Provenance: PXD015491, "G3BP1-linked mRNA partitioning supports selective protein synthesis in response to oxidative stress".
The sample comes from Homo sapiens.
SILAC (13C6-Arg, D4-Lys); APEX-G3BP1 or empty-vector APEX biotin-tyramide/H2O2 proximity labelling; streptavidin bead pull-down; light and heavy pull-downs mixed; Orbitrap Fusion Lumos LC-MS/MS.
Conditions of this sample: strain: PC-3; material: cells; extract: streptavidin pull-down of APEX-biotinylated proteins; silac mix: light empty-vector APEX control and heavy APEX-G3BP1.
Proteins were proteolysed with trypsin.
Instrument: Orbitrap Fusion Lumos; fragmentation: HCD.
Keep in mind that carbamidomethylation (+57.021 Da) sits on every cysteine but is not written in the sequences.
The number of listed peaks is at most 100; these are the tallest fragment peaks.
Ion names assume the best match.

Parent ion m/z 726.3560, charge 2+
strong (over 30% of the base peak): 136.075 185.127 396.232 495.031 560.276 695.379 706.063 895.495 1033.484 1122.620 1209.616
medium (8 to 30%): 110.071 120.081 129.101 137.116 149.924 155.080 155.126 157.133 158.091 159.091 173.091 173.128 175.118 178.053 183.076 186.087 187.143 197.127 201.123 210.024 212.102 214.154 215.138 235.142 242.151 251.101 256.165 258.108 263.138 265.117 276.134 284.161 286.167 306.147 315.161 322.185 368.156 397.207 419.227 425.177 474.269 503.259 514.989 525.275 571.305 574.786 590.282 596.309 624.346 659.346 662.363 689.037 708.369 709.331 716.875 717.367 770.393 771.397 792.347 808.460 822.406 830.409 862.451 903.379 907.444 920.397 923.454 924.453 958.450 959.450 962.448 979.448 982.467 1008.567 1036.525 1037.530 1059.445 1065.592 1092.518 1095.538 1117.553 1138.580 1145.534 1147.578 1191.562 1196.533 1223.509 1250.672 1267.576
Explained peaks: 155.126 [y(1) +K(+8)] | 315.161 [y(2) +C] | 590.282 [y(4) +QF] | 792.347 [y(6) +SD] | 920.397 [y(7) +Q] | 1033.484 [y(8) +L] | 1196.533 [y(9) +Y] | 1267.576 [y(10) +A] | 185.127 [b(2) +IA] | 256.165 [b(3) +A] | 419.227 [b(4) +Y] | 137.116 [y(1)-H2O] | 903.379 [y(7)-NH3] | 157.133 [a(2)] | 120.081 [imm(F)] | 136.075 [imm(Y)]
Proposed peptide: IAAYLQSDQFCK(+8) (99%)
Mods: a heavy SILAC label on K12 | Precursor mass error: -2.2 ppm | Backbone bonds with an ion: 8 of 11 | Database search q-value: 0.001 | Species: Homo sapiens | Order not shown by the fragments: I1-A2, S7-D8, Q9-F10